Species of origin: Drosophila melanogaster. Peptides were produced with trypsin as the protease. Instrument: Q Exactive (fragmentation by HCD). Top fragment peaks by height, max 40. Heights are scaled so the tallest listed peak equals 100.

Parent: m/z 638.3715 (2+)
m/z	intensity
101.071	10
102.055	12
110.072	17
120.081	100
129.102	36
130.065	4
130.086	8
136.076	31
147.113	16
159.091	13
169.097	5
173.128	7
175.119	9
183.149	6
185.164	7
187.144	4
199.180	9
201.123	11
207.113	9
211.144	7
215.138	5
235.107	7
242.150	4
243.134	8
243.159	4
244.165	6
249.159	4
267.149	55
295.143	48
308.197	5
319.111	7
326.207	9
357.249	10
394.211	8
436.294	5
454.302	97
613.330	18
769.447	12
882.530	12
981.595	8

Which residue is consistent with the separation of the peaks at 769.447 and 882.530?
The two peaks differ by 113.083; this matches leucine or isoleucine (L/I), residue mass 113.084.

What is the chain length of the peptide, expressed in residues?
Residue count: 11.

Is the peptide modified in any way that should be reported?
The answer is no.

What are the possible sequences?
FFVLSLDPPIK [0.99]

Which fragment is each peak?
y1 (147.113), y3 (357.249), y4 (454.302), y7 (769.447), y8 (882.530), y9 (981.595), b2 (295.143), b3 (394.211), y1-18 (129.102), y1-17 (130.086), y4-18 (436.294), a2 (267.149), LS-28 internal (173.128), PI-28 internal (183.149), LS internal (201.123), PI internal (211.144), PPI internal (308.197), imm F (120.081)

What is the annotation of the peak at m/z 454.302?
The ion observed at m/z 454.302 is y4. It represents the last 4 residues (PPIK), charge 1+.

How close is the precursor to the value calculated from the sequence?
The calculated m/z comes out at 638.3710, for an error of +0.8 ppm.

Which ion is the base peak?
m/z 120.081: imm F, the immonium ion of phenylalanine.